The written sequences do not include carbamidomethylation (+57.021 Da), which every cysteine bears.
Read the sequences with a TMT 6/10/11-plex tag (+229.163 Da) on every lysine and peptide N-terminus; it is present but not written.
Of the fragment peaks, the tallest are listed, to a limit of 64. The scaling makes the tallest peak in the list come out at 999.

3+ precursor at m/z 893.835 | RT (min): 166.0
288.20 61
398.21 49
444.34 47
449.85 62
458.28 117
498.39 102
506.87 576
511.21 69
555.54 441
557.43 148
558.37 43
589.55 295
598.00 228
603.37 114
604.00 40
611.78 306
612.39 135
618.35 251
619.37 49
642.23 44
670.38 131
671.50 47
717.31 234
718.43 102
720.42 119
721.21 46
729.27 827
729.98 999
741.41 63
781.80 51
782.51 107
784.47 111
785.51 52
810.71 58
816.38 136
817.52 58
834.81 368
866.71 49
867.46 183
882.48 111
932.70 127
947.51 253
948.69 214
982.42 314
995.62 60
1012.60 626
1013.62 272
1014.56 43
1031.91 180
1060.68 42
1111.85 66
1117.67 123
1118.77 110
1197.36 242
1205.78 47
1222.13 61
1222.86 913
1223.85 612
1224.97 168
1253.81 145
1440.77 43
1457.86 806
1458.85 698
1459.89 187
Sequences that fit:
1. TLLLNNNPIPNEGIMVVCGLLR (prob. 99%)
Modified residues: only the fixed ones
Calculated mass: 2678.4815 Da
Matched intensity: 70%
Bonds covered: 16 of 21
Protein: Ubiquitinconjugating enzyme subfamily protein (PAPYR_6789, A0ABQ8UK41)
Location: 1300-1321
Neutral mass: 2678.483 Da
Order not fixed by the main ion series: T1-L2, P10-E12, G19-L20, L21-R22
Matched peaks: 288.20 [y2], 458.28 [y4], 618.35 [y5], 816.38 [y7], 947.51 [y8], 1060.68 [y9], 1117.67 [y10], 1457.86 [y13], 729.27 [y13(2+)], 834.81 [y15(2+)], 444.34 [b2], 557.43 [b3], 670.38 [b4], 784.47 [b5], 449.85 [b6(2+)], 1012.60 [b7], 506.87 [b7(2+)], 555.54 [b8(2+)], 1222.86 [b9], 810.71 [b13(2+)], 867.46 [b14(2+)], 932.70 [b15(2+)], 982.42 [b16(2+)], 1031.91 [b17(2+)], 1111.85 [b18(2+)], 1440.77 [y13-NH3], 720.42 [y13-H2O(2+)], 882.48 [y16-H2O(2+)], 995.62 [b7-NH3], 1205.78 [b9-NH3], 717.31 [y6 or b11(2+)], 558.37 [b3 isotope], 619.37 [y5 isotope], 671.50 [b4 isotope], 785.51 [b5 isotope], 817.52 [y7 isotope], 1013.62 [b7 isotope], 1223.85 [b9 isotope], 1458.85 [y13 isotope]

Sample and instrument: Species: Paratrimastix pyriformis. The study maps the subcellular proteome of the free-living anaerobic flagellate Paratrimastix pyriformis, which has reduced mitochondria, using LOPIT. Differential centrifugation fractions were TMT-labelled, pooled into one multiplex and split into high-pH reversed-phase fractions, to assign proteins to organelles including those of one-carbon folate metabolism. Recorded for this sample: material: cells; tmt channels: differential centrifugation subcellular fractions (LOPIT). The enzyme used for digestion was trypsin. Acquired on Orbitrap Fusion with CID. MS2 resolution: low (0.5 m/z tolerance).